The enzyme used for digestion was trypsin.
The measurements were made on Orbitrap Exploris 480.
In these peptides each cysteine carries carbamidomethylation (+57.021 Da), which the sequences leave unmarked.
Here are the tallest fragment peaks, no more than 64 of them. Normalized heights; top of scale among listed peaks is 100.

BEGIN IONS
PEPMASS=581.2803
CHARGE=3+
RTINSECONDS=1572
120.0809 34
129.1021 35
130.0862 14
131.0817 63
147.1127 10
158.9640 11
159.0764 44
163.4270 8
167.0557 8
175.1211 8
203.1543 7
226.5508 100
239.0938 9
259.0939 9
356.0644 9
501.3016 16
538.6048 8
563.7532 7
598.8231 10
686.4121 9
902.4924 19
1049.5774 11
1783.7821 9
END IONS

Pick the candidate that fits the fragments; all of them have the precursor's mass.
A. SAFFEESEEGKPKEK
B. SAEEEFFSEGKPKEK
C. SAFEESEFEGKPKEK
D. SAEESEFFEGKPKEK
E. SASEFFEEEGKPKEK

SAEEEFFSEGKPKEK, choice B.

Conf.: very strong
Annotation: F immonium 120.0809, y1-H2O 129.1021, y1-NH3 130.0862, a2 131.0817, y1 147.1127, b2 159.0764, EE internal 259.0939, y4 501.3016, y10++ 598.8231, y6 686.4121, y8 902.4924